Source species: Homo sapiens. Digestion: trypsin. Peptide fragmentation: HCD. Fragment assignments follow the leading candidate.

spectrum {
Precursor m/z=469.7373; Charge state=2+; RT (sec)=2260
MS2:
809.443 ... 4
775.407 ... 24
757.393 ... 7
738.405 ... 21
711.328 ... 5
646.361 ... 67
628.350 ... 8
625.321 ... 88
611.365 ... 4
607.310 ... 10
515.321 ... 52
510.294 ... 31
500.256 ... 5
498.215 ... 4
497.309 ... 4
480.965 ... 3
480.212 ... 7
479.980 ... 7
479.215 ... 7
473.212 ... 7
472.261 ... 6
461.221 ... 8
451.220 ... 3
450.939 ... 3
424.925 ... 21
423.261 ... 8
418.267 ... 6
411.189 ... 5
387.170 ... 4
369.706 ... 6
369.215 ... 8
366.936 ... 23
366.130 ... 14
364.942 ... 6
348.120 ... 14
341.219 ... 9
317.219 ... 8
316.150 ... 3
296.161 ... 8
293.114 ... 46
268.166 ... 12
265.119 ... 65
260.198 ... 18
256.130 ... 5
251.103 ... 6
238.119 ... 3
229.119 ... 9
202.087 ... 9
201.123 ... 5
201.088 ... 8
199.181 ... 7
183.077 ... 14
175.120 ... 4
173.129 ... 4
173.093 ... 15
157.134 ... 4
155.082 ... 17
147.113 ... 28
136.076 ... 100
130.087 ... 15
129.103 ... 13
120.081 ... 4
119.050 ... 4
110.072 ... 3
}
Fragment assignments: 136.076 imm(Y), 646.361 y6, 265.119 a2, 515.321 y5, 293.114 b2, 147.113 y1, 775.407 y7, 260.198 y2, 130.087 y1-NH3, 129.103 y1-H2O, 317.219 y3, 369.215 int PTGI, 628.350 y6-H2O, 461.221 p-NH3++, 757.393 y7-H2O, 418.267 y4, 256.130 int PTG, 201.123 y4-NH3++, 497.309 y5-H2O, 387.170 int MPTG, 238.119 int PTG-H2O
Call: YQ[+0.9840]MPTGIK
ID confidence: near certain, 99%
Mods: deamidation on Q2 | Molecular formula: C42H67N9O13S | Theoretical neutral mass: 937.4579 Da | Share of listed intensity explained: 52% | Bonds covered: 7 of 7 | Taxon: Homo sapiens | Order not fixed by the main ion series: none